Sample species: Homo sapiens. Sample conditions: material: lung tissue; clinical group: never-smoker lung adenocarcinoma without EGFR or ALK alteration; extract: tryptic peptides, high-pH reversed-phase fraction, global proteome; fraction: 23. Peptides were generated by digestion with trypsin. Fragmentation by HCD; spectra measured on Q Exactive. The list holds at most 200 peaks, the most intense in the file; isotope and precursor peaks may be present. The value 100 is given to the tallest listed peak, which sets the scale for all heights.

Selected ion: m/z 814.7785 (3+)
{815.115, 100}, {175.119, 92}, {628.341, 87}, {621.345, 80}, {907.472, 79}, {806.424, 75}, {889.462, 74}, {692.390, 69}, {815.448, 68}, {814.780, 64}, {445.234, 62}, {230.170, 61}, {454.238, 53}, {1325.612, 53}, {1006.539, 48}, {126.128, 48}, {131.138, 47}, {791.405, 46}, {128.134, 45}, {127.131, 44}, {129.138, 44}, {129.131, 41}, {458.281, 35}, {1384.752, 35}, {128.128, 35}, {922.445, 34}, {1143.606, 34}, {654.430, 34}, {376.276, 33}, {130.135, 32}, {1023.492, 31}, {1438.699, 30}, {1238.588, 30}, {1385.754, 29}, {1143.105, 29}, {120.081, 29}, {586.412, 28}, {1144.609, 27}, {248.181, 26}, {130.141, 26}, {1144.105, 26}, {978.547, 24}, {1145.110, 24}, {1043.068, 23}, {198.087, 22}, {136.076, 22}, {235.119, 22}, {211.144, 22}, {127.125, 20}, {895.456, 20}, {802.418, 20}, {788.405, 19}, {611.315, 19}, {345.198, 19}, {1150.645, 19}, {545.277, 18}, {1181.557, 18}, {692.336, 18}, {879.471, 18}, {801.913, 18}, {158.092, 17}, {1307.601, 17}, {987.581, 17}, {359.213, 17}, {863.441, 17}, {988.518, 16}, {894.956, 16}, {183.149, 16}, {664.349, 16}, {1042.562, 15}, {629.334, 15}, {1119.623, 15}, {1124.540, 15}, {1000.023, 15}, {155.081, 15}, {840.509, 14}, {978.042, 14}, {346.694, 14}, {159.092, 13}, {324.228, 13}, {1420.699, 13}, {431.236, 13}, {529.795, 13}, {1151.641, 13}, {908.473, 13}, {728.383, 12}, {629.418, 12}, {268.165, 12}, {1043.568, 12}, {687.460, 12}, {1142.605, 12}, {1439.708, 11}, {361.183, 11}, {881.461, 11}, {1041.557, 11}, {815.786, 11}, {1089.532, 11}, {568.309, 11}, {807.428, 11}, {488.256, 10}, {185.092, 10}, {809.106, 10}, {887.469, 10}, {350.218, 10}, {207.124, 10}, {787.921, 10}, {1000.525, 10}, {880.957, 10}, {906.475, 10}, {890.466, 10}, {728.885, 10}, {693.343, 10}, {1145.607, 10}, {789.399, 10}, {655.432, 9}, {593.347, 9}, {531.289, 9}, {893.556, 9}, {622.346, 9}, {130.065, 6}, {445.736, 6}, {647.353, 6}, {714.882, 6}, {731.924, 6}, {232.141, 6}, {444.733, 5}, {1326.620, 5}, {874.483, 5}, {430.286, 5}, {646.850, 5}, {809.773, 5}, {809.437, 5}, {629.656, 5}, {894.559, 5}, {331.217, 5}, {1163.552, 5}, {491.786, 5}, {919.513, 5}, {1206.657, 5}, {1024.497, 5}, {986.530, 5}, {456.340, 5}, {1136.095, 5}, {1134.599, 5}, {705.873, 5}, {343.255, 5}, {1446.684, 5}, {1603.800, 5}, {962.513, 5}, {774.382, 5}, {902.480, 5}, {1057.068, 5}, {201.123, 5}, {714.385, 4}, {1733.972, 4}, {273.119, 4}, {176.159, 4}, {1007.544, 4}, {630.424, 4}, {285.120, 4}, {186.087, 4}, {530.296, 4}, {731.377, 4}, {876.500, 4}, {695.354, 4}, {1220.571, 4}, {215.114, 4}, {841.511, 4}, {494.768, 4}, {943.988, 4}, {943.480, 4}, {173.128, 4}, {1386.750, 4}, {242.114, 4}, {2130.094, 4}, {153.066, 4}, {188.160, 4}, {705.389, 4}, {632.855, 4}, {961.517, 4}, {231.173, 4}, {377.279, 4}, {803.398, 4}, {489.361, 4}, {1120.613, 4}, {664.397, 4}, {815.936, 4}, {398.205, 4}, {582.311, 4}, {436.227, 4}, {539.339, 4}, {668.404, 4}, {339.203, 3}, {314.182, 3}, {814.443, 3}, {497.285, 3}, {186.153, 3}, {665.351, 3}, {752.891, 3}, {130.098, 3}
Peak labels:
y1 +R: 175.119
y2 +G: 232.141
y6: 654.430
y7 +W: 840.509
y8 +F: 987.581
y9 +Y: 1150.645
y11 +PH: 1384.752
y16++: 978.042
y17++ +E: 1042.562
b1 +[+229.1629]-E: 359.213
b2 +E: 488.256
b3 +G: 545.277
b5 +FP: 789.399
b6 +I: 902.480
b7++ +R: 529.795
b9++ +PH: 646.850
b10++ +Y: 728.383
b11++ +F: 801.913
b12++ +W: 894.956
b13++ +P: 943.480
b14++ +L: 1000.023
y1-NH3: 158.092
y2-NH3: 215.114
y3-NH3: 314.182
y14-NH3: 1733.972
b7-NH3: 1041.557
a1: 331.217
a6: 874.483
parent-NH3+++: 809.106
parent+++: 814.780
internal PLL: 324.228
immonium F: 120.081
immonium Y: 136.076
immonium W: 159.092
whole tag: 230.170
reporter: 126.128
reporter: 127.125
reporter: 127.131
reporter: 128.128
reporter: 128.134
reporter: 129.131
reporter: 129.138
reporter: 130.135
reporter: 130.141
reporter: 131.138
whole tag isotope: 231.173
b7++ isotope: 530.296
b9++ isotope: 647.353
y6 isotope: 655.432
b10++ isotope: 728.885
b11++ isotope: 802.418
parent-NH3+++ isotope: 809.437
parent-NH3+++ 2nd isotope: 809.773
parent+++ isotope: 815.115
parent+++ 2nd isotope: 815.448
parent+++ 3rd isotope: 815.786
y7 isotope: 841.511
b12++ isotope: 895.456
b13++ isotope: 943.988
y16++ isotope: 978.547
b14++ isotope: 1000.525
y17++ isotope: 1043.068
y17++ 2nd isotope: 1043.568
y9 isotope: 1151.641
y11 isotope: 1385.754
y11 2nd isotope: 1386.750
Proposed peptide: [+229.1629]-EEGFPIRPHYFWPLLVGR
ID confidence: confident
Formula: C116[13C]4H173N28[15N]O26; Mass error: -3.0 ppm; Matched intensity: 41%; Cleavages seen: 14 of 17; Protein match: Leucine-rich PPR motif-containing protein, mitochondrial (LRPPRC, P42704); Protein positions: 432-449; Measured neutral mass: 2441.314 Da; Residues whose order the peaks leave open: F4-P5, P8-H9, L15-V16
Likely interfering peptide: [+229.1629]-DLYANTVLSGGTTMYPGIADR, charge 3, m/z 815.41; its peaks: y3 361.183, b2 458.281, y5 531.289, b3 621.345, y6 628.341, y7 791.405, b5 806.424, b6 907.472, y8 922.445, b7 1006.539, y9 1023.492, b8 1119.623, y10 1124.540, y11 1181.557, b9 1206.657, y12 1238.588, y13 1325.612, y14 1438.699